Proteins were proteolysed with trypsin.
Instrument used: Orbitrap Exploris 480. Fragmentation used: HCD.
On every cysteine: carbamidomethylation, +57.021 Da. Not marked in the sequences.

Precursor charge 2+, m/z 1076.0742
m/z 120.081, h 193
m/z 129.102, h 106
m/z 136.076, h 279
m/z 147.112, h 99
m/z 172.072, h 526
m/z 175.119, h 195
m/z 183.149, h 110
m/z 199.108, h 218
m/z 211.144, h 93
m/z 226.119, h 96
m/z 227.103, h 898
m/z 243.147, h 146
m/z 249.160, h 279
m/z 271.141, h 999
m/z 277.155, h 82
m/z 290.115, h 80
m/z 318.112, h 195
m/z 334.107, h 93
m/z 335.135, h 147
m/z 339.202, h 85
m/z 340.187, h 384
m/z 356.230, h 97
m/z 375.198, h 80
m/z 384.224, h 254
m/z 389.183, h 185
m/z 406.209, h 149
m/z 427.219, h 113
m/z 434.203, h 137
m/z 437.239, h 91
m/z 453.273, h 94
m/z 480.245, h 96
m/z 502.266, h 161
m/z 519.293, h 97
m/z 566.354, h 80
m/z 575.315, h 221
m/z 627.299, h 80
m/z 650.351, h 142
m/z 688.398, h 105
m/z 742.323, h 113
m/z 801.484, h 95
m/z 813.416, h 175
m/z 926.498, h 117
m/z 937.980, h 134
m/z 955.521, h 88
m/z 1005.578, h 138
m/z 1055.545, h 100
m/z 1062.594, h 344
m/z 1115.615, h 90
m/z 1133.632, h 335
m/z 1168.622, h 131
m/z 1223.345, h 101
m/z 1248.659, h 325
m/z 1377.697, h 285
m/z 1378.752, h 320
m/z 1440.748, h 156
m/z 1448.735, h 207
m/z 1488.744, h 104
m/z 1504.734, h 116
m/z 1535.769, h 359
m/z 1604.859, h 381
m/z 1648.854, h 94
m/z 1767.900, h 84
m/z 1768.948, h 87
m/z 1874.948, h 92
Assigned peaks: y1 = 147.11, y4 = 480.25, y6 = 650.35, y7 = 813.42, y8 = 926.50, y9 = 1055.55, y10 = 1168.62, y12 = 1378.75, y14 = 1604.86, y15 = 1767.90, b2 = 172.07, b3 = 271.14, b4 = 384.22, y1-H2O = 129.10, y2-NH3 = 277.16, y5-H2O = 575.32, a3 = 243.15, a4 = 356.23, internal EPI = 340.19, internal PEPI = 437.24, internal EPII = 453.27, internal PIIEL = 566.35, immonium F = 120.08, immonium Y = 136.08
Best candidate: GNVIYPEPIIELYGIDAFK - 99%
PTMs: none
Chemical formula: C103H155N21O29
Theoretical neutral mass: 2150.1300 Da
Cleavages seen: 12 of 18
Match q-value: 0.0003
Neutral mass: 2150.134 Da
Stretches of unproven order: G1-N2, P6-E7, P8-I9, G14-I15, D16-F18